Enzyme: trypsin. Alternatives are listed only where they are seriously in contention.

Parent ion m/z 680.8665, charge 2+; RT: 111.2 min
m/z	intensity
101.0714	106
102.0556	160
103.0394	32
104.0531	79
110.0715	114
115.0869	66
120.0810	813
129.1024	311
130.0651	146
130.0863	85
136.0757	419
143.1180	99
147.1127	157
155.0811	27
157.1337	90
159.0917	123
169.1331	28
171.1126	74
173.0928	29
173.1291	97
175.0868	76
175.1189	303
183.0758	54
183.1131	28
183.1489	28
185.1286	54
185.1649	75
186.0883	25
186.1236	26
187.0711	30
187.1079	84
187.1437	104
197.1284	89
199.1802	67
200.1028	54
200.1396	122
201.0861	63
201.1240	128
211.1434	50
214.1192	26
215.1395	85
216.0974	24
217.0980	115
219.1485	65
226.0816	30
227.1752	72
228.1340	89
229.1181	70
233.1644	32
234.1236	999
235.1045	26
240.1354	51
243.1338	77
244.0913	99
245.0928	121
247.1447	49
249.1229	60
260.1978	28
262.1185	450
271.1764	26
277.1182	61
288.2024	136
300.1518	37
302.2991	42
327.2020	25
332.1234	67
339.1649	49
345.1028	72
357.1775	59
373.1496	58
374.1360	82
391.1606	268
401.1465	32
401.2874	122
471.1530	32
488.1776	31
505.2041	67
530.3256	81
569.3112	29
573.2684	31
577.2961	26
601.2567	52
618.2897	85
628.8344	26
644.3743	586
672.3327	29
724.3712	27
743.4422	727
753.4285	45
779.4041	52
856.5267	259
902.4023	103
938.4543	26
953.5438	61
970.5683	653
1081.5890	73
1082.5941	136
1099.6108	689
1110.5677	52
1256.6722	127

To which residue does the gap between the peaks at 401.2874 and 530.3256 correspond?
A gap of 129.0382 fits glutamate (E), residue mass 129.0426.

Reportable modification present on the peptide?
No.

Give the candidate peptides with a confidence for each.
NFENLVNELLR
Match confidence: high
Also possible: none close

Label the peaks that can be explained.
immonium E: 102.0556
immonium F: 120.0810
y1+: 175.1189
internal VN-CO: 186.1236
internal LL-CO: 199.1802
internal NL-CO: 200.1396
internal VN: 214.1192
internal EL-CO: 215.1395
internal EN-CO: 216.0974
internal EN-H2O: 226.0816
internal LL: 227.1752
internal NL: 228.1340
a2+: 234.1236
internal EL: 243.1338
internal EN: 244.0913
b2-NH3+: 245.0928
internal FE-CO: 249.1229
b2+: 262.1185
y2-NH3+: 271.1764
internal FE: 277.1182
y2+: 288.2024
internal NLV: 327.2020
internal ENL-H2O: 339.1649
internal ENL: 357.1775
b3-H2O+: 373.1496
b3-NH3+: 374.1360
b3+: 391.1606
y3+: 401.2874
b4-NH3+: 488.1776
b4+: 505.2041
y4+: 530.3256
b5-NH3+: 601.2567
b5+: 618.2897
y5+: 644.3743
y6+: 743.4422
y7+: 856.5267
y8-NH3+: 953.5438
y8+: 970.5683
y9-NH3+: 1082.5941
y9+: 1099.6108